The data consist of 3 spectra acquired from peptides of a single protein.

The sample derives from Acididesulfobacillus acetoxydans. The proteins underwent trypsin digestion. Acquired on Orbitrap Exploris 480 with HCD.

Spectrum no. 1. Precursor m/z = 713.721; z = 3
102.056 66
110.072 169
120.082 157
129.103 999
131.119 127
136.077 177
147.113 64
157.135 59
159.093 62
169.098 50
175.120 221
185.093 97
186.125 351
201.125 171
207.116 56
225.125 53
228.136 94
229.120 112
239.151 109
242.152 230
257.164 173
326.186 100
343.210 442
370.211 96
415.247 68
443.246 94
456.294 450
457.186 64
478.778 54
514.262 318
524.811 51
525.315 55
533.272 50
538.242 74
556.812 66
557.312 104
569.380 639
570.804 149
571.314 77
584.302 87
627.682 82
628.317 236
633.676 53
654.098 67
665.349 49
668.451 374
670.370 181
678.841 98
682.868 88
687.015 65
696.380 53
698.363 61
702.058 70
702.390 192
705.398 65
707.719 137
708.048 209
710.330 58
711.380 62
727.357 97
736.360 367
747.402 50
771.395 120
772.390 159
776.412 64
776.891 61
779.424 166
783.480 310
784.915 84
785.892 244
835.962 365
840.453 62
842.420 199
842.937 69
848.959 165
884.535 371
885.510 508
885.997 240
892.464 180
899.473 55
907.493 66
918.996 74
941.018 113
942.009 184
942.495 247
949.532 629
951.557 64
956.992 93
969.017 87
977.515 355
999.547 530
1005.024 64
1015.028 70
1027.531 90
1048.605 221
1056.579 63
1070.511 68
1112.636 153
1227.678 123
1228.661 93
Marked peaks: 175.120 y1+ +R; 343.210 y3+ +PA; 456.294 y4+ +I; 569.380 y5+ +I; 668.451 y6+ +V; 783.480 y7+ +D; 884.535 y8+ +T; 999.547 y9+ +D; 1112.636 y10+ +I; 556.812 y10++; 1227.678 y11+ +D; 682.868 y12++ +H; 711.380 y13++ +G; 784.915 y14++ +F; 848.959 y15++ +K; 942.009 y16++ +W; 977.515 y17++ +A; 186.125 b2+ +GK; 257.164 b3+ +A; 443.246 b4+ +W; 1027.531 b9+; 514.262 b9++; 570.804 b10++ +I; 628.317 b11++ +D; 678.841 b12++ +T; 736.360 b13++ +D; 785.892 b14++ +V; 842.420 b15++ +I; 326.186 y3-NH3+; 776.412 y14-NH3++; 840.453 y15-NH3++; 969.017 y17-NH3++; 169.098 b2-NH3+; 239.151 b3-H2O+; 727.357 b13-H2O++; 776.891 b14-H2O++; 415.247 a4+; 707.719 parent-H2O+++; 708.048 parent-NH3+++; 201.125 int(DI-CO); 229.120 int(DI); 457.186 int(FGHD); 110.072 imm. H; 120.082 imm. F; 159.093 imm. W
Candidate: GKAWKFGHDIDTDVIIPAR
ID confidence: 0.99
Also possible: nothing close

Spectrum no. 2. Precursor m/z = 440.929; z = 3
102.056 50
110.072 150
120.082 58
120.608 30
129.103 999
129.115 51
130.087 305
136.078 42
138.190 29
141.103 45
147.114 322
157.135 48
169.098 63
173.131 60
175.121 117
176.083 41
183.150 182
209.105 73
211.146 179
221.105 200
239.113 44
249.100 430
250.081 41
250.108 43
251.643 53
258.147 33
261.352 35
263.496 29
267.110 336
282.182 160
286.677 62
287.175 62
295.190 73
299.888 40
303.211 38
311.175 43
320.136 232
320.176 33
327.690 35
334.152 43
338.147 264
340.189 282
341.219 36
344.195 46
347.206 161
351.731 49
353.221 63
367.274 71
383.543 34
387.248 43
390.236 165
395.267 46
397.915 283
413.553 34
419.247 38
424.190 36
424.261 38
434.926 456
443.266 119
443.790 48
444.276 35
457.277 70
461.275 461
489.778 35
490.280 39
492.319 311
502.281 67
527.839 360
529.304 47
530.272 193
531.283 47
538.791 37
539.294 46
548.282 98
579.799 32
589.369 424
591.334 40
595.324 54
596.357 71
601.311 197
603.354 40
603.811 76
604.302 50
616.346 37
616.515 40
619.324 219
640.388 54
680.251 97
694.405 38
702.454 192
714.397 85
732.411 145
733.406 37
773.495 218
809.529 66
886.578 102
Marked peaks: 147.114 y1+ +K; 390.236 y4+ +SGV; 461.275 y5+ +A; 589.369 y6+ +K; 295.190 y6++; 702.454 y7+ +I; 351.731 y7++; 773.495 y8+ +A; 387.248 y8++; 886.578 y9+ +L; 443.790 y9++; 492.319 y10++ +P; 527.839 y11++ +A; 397.915 y12+++ +H; 267.110 b2+ +EH; 338.147 b3+ +A; 548.282 b5+ +PL; 619.324 b6+ +A; 732.411 b7+ +I; 129.103 y1-H2O+; 130.087 y1-NH3+; 443.266 y5-H2O+; 286.677 y6-NH3++; 249.100 b2-H2O+; 320.136 b3-H2O+; 530.272 b5-H2O+; 601.311 b6-H2O+; 714.397 b7-H2O+; 529.304 b11-H2O++; 102.056 a1+; 239.113 a2+; 434.926 parent-H2O+++; 141.103 int(AP-CO); 169.098 int(AP); 183.150 int(PL-CO); 209.105 int(HA); 211.146 int(PL); 282.182 int(APL); 287.175 int(KAS); 344.195 int(KASG); 353.221 int(APLA); 395.267 int(PLAI); 110.072 imm. H
Candidate: EHAPLAIKASGVK
ID confidence: 0.99
Also possible: nothing close

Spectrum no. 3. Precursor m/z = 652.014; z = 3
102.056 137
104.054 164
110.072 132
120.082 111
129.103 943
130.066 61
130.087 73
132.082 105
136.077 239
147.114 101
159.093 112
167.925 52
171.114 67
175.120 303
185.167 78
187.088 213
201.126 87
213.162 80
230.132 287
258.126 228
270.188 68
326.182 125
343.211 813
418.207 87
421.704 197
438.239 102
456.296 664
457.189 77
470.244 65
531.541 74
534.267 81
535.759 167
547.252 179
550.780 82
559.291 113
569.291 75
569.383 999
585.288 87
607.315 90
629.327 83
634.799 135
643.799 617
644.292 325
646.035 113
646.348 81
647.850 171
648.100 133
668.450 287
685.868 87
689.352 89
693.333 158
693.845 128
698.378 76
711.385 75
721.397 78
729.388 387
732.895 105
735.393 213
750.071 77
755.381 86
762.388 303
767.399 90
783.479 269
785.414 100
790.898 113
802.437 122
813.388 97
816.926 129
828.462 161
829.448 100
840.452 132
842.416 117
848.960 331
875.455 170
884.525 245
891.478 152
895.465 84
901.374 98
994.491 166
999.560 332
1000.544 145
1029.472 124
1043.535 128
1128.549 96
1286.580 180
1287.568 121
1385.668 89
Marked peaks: 175.120 y1+ +R; 343.211 y3+ +PA; 456.296 y4+ +I; 569.383 y5+ +I; 668.450 y6+ +V; 783.479 y7+ +D; 884.525 y8+ +T; 999.560 y9+ +D; 711.385 y13++; 848.960 y15++ +KF; 258.126 b2+ +AW; 421.704 b7++; 535.759 b9++ +ID; 1286.580 b11+ +TD; 643.799 b11++; 1385.668 b12+ +V; 693.333 b12++; 326.182 y3-NH3+; 840.452 y15-NH3++; 634.799 b11-H2O++; 230.132 a2+; 646.348 parent-NH3+++; 185.167 int(VI-CO); 213.162 int(VI); 457.189 int(FGHD); 110.072 imm. H; 120.082 imm. F; 159.093 imm. W
Candidate: AWKFGHDIDTDVIIPAR
ID confidence: 0.99
Also possible: nothing close

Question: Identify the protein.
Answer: 3-isopropylmalate dehydratase small subunit (leuD, A0A8S0W3G7).

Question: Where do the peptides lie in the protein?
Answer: GKAWKFGHDIDTDVIIPAR (2-20), AWKFGHDIDTDVIIPAR (4-20), EHAPLAIKASGVK (65-77).

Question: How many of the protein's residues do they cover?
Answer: Residue count: 32 covered of 162 total (20%).